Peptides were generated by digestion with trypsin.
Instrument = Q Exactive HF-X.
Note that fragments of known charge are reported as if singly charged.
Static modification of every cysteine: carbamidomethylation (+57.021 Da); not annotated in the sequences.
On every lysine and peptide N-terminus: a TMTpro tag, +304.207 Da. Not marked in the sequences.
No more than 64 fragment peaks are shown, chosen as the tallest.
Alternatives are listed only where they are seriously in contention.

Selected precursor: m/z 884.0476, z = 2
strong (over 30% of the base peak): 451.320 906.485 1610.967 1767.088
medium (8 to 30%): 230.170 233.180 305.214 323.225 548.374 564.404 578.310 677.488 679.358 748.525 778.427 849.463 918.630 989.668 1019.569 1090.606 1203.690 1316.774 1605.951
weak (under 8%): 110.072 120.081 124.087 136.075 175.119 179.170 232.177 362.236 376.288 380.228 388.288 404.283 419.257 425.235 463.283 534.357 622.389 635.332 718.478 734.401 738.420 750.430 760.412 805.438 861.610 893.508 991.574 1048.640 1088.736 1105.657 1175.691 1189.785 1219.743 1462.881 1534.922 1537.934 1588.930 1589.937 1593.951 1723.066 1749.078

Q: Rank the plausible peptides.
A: GTDTVAGIALIK
Assignment confidence: very strong

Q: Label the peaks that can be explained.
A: [(305.214, "intact tag"), (362.236, "b1"), (451.320, "y1"), (463.283, "b2"), (564.404, "y2"), (578.310, "b3"), (677.488, "y3"), (679.358, "b4"), (748.525, "y4"), (750.430, "a5"), (760.412, "b5-H2O"), (778.427, "b5"), (849.463, "b6"), (861.610, "y5"), (906.485, "b7"), (918.630, "y6"), (989.668, "y7"), (991.574, "a8"), (1019.569, "b8"), (1088.736, "y8"), (1090.606, "b9"), (1175.691, "a10"), (1189.785, "y9"), (1203.690, "b10"), (1316.774, "b11"), (1767.088, "prec")]

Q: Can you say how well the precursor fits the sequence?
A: The error is +0.4 ppm, given a calculated m/z of 884.0472.

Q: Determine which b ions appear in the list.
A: b1, b2, b3, b4, b5, b6, b7, b8, b9, b10 and b11.

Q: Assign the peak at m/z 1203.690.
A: The peak at m/z 1203.690 comes from b10, that is, the first 10 residues (GTDTVAGIAL), charge 1+.

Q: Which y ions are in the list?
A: y1, y2, y3, y4, y5, y6, y7, y8 and y9.